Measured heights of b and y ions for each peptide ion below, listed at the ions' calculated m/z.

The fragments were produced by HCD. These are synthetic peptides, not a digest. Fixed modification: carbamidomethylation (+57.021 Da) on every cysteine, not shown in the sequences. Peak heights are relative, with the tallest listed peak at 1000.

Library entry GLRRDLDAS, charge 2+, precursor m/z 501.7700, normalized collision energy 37
    106.050,89 y(1)
    171.113,25 b(2)
    177.087,61 y(2)
    242.161,29 b(4)^2
    292.114,4 y(3)
    299.675,422 b(5)^2
    327.214,17 b(3)
    356.217,55 b(6)^2
    413.730,1000 b(7)^2
    416.717,9 y(7)^2
    449.249,51 b(8)^2
    473.259,5 y(8)^2
    483.315,9 b(4)
    598.342,6 b(5)
    676.326,25 y(6)
    711.426,14 b(6)
    826.453,2 b(7)
    832.427,2 y(7)

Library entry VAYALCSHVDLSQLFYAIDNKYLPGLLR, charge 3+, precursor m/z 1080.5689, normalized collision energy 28
    171.113,112 b(2)
    175.119,218 y(1)
    288.203,49 y(2)
    334.176,315 b(3)
    405.213,245 b(4)
    458.309,47 y(4)
    518.297,116 b(5)
    537.327,96 y(9)^2
    555.361,1000 y(5)
    594.840,47 y(10)^2
    615.303,136 b(11)^2
    651.382,57 y(11)^2
    658.819,59 b(12)^2
    668.445,337 y(6)
    678.328,48 b(6)
    686.901,120 y(12)^2
    722.848,173 b(13)^2
    768.433,113 y(13)^2
    779.390,165 b(14)^2
    831.509,656 y(7)
    841.967,71 y(14)^2
    852.924,33 b(15)^2
    898.509,32 y(15)^2
    902.419,137 b(8)
    934.456,45 b(16)^2
    959.604,149 y(8)
    1001.487,134 b(9)
    1006.054,29 y(17)^2
    1062.596,39 y(18)^2
    1073.647,300 y(9)
    1116.514,135 b(10)
    1120.110,84 y(19)^2
    1169.644,66 y(20)^2
    1188.674,481 y(10)
    1229.598,136 b(11)
    1238.173,78 y(21)^2
    1281.689,91 y(22)^2
    1286.631,30 b(22)^2
    1301.758,245 y(11)
    1316.630,76 b(12)
    1372.795,271 y(12)
    1418.247,31 y(24)^2
    1444.689,91 b(13)
    1535.858,257 y(13)
    1557.773,134 b(14)
    1682.927,118 y(14)
    1704.841,81 b(15)
    1796.010,50 y(15)

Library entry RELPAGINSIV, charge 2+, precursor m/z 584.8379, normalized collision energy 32
    118.086,43 y(1)
    231.170,120 y(2)
    284.166,23 b(5)^2
    286.151,41 b(2)
    312.677,83 b(6)^2
    318.202,11 y(3)
    369.219,135 b(7)^2
    399.235,269 b(3)
    426.240,69 b(8)^2
    432.245,8 y(4)
    469.756,574 b(9)^2
    496.288,21 b(4)
    567.325,268 b(5)
    624.346,1000 b(6)
    737.430,958 b(7)
    770.441,26 y(8)
    851.473,323 b(8)
    938.505,781 b(9)
    1051.589,61 b(10)

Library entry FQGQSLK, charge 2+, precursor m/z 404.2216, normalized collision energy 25
    147.113,476 y(1)
    260.197,87 y(2)
    276.134,262 b(2)
    330.687,91 y(6)^2
    532.309,1000 y(5)
    660.367,194 y(6)

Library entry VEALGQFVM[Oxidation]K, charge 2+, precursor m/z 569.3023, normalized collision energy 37
    147.113,65 y(1)
    229.118,1000 b(2)
    294.148,316 y(2)
    300.155,393 b(3)
    393.217,153 y(3)
    413.239,6 b(4)
    419.728,9 y(7)^2
    455.247,4 y(8)^2
    540.285,139 y(4)
    598.320,9 b(6)
    668.344,30 y(5)
    725.365,256 y(6)
    745.388,9 b(7)
    838.449,71 y(7)
    909.486,102 y(8)
    1038.529,18 y(9)

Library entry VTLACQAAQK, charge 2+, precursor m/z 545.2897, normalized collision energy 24
    147.113,56 y(1)
    201.123,120 b(2)
    275.171,19 y(2)
    346.208,25 y(3)
    385.245,22 b(4)
    417.246,20 y(4)
    445.232,116 y(8)^2
    495.755,73 y(9)^2
    545.275,1000 b(5)
    705.335,130 y(6)
    776.372,179 y(7)
    889.456,130 y(8)
    990.504,37 y(9)

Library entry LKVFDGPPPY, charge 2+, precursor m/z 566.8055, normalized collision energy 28
    182.081,41 y(1)
    242.186,233 b(2)
    279.134,1000 y(2)
    330.689,20 b(6)^2
    341.255,73 b(3)
    376.187,737 y(3)
    379.216,318 b(7)^2
    427.742,170 b(8)^2
    473.239,314 y(4)
    476.269,31 b(9)^2
    488.323,89 b(4)
    530.261,156 y(5)
    603.350,157 b(5)
    645.288,100 y(6)
    660.372,280 b(6)
    757.424,270 b(7)
    792.356,79 y(7)
    854.477,344 b(8)
    891.425,234 y(8)
    1019.520,58 y(9)

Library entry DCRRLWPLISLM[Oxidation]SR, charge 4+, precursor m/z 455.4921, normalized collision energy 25
    175.119,18 y(1)
    261.639,28 y(4)^2
    262.151,65 y(2)
    296.482,15 b(6)^3
    305.155,62 y(5)^2
    328.833,24 b(7)^3
    409.186,253 y(3)
    444.219,225 b(6)^2
    522.270,125 y(4)
    549.287,1000 b(8)^2
    605.829,273 b(9)^2
    609.302,451 y(5)
    649.345,262 b(10)^2
    705.887,67 b(11)^2
    722.387,61 y(6)

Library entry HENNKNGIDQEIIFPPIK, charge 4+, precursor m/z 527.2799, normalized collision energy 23
    147.113,52 y(1)
    260.197,29 y(2)
    301.189,46 y(5)^2
    357.250,41 y(3)
    357.731,40 y(6)^2
    384.179,23 b(10)^3
    427.194,62 b(11)^3
    454.223,30 b(8)^2
    454.302,348 y(4)
    511.736,67 b(9)^2
    575.765,149 b(10)^2
    601.371,372 y(5)
    640.287,1000 b(11)^2
    696.829,500 b(12)^2
    714.455,581 y(6)
    753.371,162 b(13)^2
    827.539,99 y(7)
    1022.465,23 b(9)

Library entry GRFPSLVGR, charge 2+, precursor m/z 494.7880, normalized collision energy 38
    175.119,385 y(1)
    214.130,301 b(2)
    232.140,90 y(2)
    314.692,208 y(6)^2
    329.687,13 b(6)^2
    331.209,76 y(3)
    361.198,71 b(3)
    379.221,8 b(7)^2
    388.227,53 y(7)^2
    444.293,89 y(4)
    466.277,37 y(8)^2
    531.325,290 y(5)
    545.283,176 b(5)
    628.378,1000 y(6)
    658.367,350 b(6)
    757.436,175 b(7)
    775.446,834 y(7)
    814.457,85 b(8)

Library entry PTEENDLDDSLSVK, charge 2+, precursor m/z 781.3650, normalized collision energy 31
    147.113,502 y(1)
    199.108,663 b(2)
    246.181,233 y(2)
    328.150,247 b(3)
    333.213,508 y(3)
    446.297,126 y(4)
    457.193,289 b(4)
    533.329,411 y(5)
    571.236,126 b(5)
    648.356,365 y(6)
    686.263,237 b(6)
    732.839,92 y(13)^2
    763.383,1000 y(7)
    799.347,142 b(7)
    876.467,474 y(8)
    914.374,128 b(8)
    991.494,405 y(9)
    1029.401,98 b(9)
    1105.537,531 y(10)
    1234.580,512 y(11)
    1363.622,710 y(12)
    1464.670,419 y(13)